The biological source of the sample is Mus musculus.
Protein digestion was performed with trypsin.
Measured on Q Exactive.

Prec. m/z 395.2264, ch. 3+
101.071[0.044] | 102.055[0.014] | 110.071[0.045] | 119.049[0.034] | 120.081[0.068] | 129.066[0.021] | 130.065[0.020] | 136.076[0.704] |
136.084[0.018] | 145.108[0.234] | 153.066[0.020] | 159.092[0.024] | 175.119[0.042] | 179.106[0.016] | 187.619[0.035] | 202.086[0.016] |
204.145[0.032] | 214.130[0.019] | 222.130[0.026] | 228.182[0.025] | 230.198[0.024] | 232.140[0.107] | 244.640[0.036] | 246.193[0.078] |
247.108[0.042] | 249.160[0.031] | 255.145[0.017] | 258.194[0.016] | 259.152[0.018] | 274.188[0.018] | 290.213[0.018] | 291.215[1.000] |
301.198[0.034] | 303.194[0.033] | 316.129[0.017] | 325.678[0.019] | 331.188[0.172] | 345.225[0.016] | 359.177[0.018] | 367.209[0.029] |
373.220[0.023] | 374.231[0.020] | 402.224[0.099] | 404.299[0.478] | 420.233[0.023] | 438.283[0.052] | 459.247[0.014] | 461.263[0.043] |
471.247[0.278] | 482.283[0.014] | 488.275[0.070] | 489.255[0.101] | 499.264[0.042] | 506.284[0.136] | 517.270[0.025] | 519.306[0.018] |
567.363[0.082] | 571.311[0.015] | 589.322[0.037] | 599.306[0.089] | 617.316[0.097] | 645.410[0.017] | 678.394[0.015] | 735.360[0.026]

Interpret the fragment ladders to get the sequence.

The precursor, m/z 395.2264 with charge state 3+, has neutral mass 1182.657 Da.

y ions, from the C-terminus, starting at water plus a proton (19.018):
y1 291.215: +272.197 = K(+144.10)
y2 404.299: +113.084 = L/I
y3 567.363: +163.064 = Y
Spacing between the final y ion and MH+: 616.30 = a gap that this step does not resolve

b ions: N-terminus first, starting mass one proton (1.007):
b1 331.188: +330.181 = W with the terminal +144.10
b2 402.224: +71.036 = A
b3 489.255: +87.031 = S
b4 617.316: +128.061 = Q
MH+ - H2O - last b ion: 548.34 = a gap that this step does not resolve

Result: [iTRAQ4plex]-WASQYLK[iTRAQ4plex], 1182.664 Da (calculated). The mass differences alone cannot distinguish L from I.

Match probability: 99%
Ion assignments: 101.071 immonium Q, 136.076 immonium Y, 145.108 whole tag, 159.092 immonium W, 274.188 y1-NH3, 291.215 y1, 303.194 a1, 331.188 b1, 374.231 a2, 402.224 b2, 404.299 y2, 461.263 a3, 471.247 b3-H2O, 489.255 b3, 567.363 y3, 589.322 a4, 599.306 b4-H2O, 617.316 b4, 678.394 y4-NH3